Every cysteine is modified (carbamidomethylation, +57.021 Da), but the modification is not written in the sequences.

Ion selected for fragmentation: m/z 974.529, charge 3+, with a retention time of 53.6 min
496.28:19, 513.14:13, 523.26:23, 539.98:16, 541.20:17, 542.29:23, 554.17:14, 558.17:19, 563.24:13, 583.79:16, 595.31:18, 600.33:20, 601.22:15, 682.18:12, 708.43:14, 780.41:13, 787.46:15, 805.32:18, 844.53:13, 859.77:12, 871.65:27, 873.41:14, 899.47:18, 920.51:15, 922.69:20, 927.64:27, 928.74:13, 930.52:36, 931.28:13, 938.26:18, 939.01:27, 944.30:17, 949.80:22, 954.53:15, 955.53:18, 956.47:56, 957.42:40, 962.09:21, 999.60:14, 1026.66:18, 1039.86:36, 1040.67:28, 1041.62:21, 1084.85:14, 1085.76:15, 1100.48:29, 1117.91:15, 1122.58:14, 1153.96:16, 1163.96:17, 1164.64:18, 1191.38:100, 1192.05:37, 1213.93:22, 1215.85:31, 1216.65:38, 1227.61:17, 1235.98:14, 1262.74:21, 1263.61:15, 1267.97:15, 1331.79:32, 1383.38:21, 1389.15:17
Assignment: GVGGAQAPDIDRTELVELTQYLVVHLK [90%]
PTMs: none
Monoisotopic mass: 2920.5658 Da
Explained intensity: 26%
Organism: Equus caballus
Peak assignments: y4 = 496.28, y5 = 595.31, y6 = 708.43, y7 = 871.65, y8 = 999.60, y9 = 1100.48, y20++ = 1191.38, y25++ = 1383.38, b7 = 541.20, b25++ = 1331.79, b7-H2O = 523.26, b19++ or y16-H2O++ = 962.09, b23++ or y10 = 1213.93

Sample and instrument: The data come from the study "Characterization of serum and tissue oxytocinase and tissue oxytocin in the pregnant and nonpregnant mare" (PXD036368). The sample was obtained from Equus caballus. Cleaved with trypsin. Note that the instrument was Orbitrap Fusion. Fragment tolerance: 0.5 m/z.